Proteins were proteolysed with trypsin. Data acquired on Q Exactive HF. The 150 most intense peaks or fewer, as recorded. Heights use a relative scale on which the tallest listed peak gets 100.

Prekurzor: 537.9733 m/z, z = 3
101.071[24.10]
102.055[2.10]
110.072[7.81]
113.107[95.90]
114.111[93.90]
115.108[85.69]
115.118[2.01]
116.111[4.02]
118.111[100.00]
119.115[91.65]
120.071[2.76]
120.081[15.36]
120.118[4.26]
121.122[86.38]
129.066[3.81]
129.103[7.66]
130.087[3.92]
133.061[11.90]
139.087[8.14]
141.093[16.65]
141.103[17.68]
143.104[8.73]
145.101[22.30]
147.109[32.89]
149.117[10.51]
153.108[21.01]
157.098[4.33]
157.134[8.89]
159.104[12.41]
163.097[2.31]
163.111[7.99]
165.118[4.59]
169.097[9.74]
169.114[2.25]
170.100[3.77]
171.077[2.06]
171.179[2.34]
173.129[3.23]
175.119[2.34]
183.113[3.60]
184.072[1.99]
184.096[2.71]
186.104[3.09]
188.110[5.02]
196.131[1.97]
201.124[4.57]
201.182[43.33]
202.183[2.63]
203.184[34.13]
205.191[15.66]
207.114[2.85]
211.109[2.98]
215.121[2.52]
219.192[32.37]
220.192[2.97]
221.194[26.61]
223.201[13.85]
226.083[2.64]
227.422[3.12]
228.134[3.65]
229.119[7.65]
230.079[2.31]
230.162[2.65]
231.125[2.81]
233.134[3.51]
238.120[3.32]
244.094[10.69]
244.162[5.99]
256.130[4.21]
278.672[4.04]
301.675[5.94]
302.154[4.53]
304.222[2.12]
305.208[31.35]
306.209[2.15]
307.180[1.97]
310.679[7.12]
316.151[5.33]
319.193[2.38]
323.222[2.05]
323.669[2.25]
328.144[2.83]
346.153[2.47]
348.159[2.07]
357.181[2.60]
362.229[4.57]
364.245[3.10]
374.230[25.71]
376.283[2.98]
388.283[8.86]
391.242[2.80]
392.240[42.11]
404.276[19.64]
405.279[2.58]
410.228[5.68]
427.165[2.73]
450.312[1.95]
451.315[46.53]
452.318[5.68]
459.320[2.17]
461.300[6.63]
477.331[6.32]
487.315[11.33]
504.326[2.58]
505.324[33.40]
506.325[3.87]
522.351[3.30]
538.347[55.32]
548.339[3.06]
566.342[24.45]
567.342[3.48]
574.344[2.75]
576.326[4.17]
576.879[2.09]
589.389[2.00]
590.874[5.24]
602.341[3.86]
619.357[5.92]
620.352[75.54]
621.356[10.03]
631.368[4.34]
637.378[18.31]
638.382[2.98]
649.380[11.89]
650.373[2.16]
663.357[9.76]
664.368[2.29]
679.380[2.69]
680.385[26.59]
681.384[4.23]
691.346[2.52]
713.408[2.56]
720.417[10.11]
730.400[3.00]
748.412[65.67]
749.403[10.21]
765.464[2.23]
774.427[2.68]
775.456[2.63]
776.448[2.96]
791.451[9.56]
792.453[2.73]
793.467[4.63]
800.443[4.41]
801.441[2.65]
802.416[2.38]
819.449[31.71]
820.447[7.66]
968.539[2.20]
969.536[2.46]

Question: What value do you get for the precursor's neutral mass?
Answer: With 1.00728 as the proton mass, (m/z − 1.00728) × 3 = 1610.898 Da.

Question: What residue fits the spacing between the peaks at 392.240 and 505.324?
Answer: Observed difference: 113.084. Matching residue: leucine or isoleucine (L/I). Residue mass: 113.084.

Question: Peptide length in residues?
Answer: Residue count: 9.

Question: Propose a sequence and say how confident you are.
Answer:
#1 [+304.2054]-SLDQAINDK[+304.2054] (prob. 99%)

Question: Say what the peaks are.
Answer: tag reporter 118.111 | tag reporter 113.107 | tag reporter 114.111 | tag reporter 119.115 | tag reporter 121.122 | tag reporter 115.108 | b3 620.352 | b4 748.412 | y1 451.315 | b1 392.240 | b2 505.324 | b5 819.449 | whole tag 305.208 | y3 680.385 | y2 566.342 | immonium Q 101.071 | b2-H2O 487.315 | a4 720.417 | b3 isotope 621.356 | y3-NH3 663.357 | a5 791.451 | b5 isotope 820.447 | a2 477.331 | y1 isotope 452.318 | y4 793.467 | tag reporter 120.118 | y3 isotope 681.384 | tag reporter 116.111 | b2 isotope 506.325 | b3-H2O 602.341 | y2 isotope 567.342 | a1 364.245 | b4-H2O 730.400 | y4-NH3 776.448 | a5 isotope 792.453 | y4-H2O 775.456 | b5-NH3 802.416 | whole tag isotope 306.209 | tag reporter 115.118